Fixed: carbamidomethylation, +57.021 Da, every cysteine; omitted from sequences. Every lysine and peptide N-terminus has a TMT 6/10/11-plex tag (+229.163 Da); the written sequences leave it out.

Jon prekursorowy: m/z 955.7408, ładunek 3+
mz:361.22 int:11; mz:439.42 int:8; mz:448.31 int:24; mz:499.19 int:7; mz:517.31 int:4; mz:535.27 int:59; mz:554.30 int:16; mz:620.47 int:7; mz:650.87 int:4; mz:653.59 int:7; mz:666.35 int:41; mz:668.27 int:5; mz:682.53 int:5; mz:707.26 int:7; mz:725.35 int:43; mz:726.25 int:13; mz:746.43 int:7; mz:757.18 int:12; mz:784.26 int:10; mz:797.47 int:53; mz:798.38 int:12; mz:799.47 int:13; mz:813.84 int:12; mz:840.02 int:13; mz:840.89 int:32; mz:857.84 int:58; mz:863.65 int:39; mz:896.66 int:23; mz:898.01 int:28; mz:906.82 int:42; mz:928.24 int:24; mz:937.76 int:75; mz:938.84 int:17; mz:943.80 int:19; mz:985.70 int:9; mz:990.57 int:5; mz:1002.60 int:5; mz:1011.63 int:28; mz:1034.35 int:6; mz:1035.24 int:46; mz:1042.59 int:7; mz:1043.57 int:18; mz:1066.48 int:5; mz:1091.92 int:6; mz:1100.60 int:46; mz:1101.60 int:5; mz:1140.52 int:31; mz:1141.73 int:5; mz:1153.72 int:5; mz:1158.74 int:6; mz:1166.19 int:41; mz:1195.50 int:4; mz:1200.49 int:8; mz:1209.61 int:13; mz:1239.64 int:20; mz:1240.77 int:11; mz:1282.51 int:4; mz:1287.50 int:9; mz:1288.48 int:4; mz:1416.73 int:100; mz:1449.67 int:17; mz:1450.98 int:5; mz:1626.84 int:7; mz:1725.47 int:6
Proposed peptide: GTS(+79.97)LMEDDEEPIVEDVMMSSEGR (0.75); else GT(+79.97)SLMEDDEEPIVEDVMMSSEGR (0.25)
Protein match: Cohesin subunit SA-2 (STAG2, Q8N3U4) | Observed mass: 2864.201 Da
Peak labels under the best match: 1416.73 [b10]; 535.27 [y5]; 797.47 [y7]; 1100.60 [b17++]; 1035.24 [b16++]; 725.35 [y13++]; 666.35 [y6]; 1166.19 [b18++]; 863.65 [b13++]; 1140.52 [y10]; 1011.63 [y9]; 928.24 [b14++]; 448.31 [y4]; 896.66 [y8]; 1239.64 [y11 or y21++]; 1043.57 [b7]; 1449.67 [y13]; 799.47 [b5]; 1209.61 [b19++]; 813.84 [b12++]; 798.38 [y7 iso1]; 757.18 [b11++]; 361.22 [y3]; 985.70 [b15++]; 1287.50 [b9]; 1200.49 [b19-H2O++]; 1626.84 [b12]; 620.47 [y11++]; 1158.74 [b8]; 1034.35 [y18++]; 1288.48 [b9 iso1]; 517.31 [y5-H2O]

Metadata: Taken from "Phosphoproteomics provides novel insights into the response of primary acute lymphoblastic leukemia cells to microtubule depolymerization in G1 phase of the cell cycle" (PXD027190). The sample originates from Homo sapiens. RIPA lysis, FASP trypsin/LysC digestion, TMT10-plex labelling, TiO2 and Fe-NTA phosphopeptide enrichment, basic pH RP fractionation into 18 super-fractions, nanoLC C18, Orbitrap Fusion Lumos SPS-MS3. Experimental condition: strain: ALL-5 primary acute lymphoblastic leukemia cells; material: cells (G1 phase, elutriated); health: acute lymphoblastic leukemia; medium: Iscove's Modified Dulbecco's Medium with supplements; extract: phosphopeptide enriched (TiO2 and Fe-NTA). Cleaved with trypsin. MS used: Orbitrap Fusion Lumos. Fragment masses are of low resolution, good to about 0.5 m/z.